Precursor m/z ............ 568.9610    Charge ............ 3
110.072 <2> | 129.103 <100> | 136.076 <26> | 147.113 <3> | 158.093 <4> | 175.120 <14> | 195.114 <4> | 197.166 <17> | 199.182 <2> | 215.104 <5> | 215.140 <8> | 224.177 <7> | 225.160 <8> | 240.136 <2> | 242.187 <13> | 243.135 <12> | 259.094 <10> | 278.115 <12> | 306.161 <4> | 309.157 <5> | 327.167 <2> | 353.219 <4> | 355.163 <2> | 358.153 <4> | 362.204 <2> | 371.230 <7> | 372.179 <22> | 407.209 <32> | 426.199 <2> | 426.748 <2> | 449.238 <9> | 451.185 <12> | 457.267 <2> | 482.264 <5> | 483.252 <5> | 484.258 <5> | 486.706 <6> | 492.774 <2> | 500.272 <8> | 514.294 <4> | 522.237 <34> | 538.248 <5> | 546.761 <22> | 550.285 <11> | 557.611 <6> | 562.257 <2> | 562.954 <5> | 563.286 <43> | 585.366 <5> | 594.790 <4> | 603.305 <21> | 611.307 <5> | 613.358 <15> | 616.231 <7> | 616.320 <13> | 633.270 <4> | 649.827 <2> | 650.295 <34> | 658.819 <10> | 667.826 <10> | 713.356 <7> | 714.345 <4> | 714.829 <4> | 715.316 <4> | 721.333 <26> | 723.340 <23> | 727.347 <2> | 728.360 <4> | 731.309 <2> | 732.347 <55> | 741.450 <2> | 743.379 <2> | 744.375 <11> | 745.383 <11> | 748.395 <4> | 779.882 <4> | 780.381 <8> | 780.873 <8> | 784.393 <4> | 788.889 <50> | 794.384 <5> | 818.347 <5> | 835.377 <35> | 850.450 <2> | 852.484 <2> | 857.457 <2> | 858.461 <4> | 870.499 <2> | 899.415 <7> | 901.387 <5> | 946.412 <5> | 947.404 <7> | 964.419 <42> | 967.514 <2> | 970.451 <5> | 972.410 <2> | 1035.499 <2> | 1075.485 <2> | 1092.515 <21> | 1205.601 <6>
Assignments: {"175.120": "y1", "306.161": "y2", "407.209": "y3", "522.237": "y4", "650.295": "y5", "721.333": "y6", "835.377": "y7", "964.419": "y8", "1092.515": "y9", "546.761": "y9²⁺", "1205.601": "y10", "603.305": "y10²⁺", "667.826": "y11²⁺", "732.347": "y12²⁺", "788.889": "y13²⁺", "242.187": "b2", "371.230": "b3", "500.272": "b4", "613.358": "b5", "741.450": "b6", "870.499": "b7", "492.774": "b8²⁺", "158.093": "y1-NH3", "633.270": "y5-NH3", "818.347": "y7-NH3", "946.412": "y8-H2O", "1075.485": "y9-NH3", "538.248": "y9-NH3²⁺", "594.790": "y10-NH3²⁺", "658.819": "y11-H2O²⁺", "723.340": "y12-H2O²⁺", "779.882": "y13-H2O²⁺", "780.381": "y13-NH3²⁺", "224.177": "b2-H2O", "225.160": "b2-NH3", "353.219": "b3-H2O", "482.264": "b4-H2O", "483.252": "b4-NH3", "852.484": "b7-H2O", "426.748": "b7-H2O²⁺", "967.514": "b8-NH3", "484.258": "b8-NH3²⁺", "585.366": "a5", "562.954": "precursor-H2O³⁺", "563.286": "precursor-NH3³⁺", "215.140": "internal LE-CO", "243.135": "internal LE", "259.094": "internal EE", "372.179": "internal LEE"}
Peptide matches: {"KLEEIKENAQDTMR": "firm"}
Elemental formula: C70H121N21O26S | Precursor mass error: +5.8 ppm | Share of listed intensity explained: 64% | Source protein: Torsin-1A-interacting protein 2 (TOR1AIP2, Q8NFQ8) | Position in protein: 195-208 | Protein's organism: Homo sapiens | Measured neutral mass: 1703.861 Da | Residues whose order the peaks leave open: none

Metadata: The sample was sourced from Homo sapiens. Method used for fragmentation: HCD.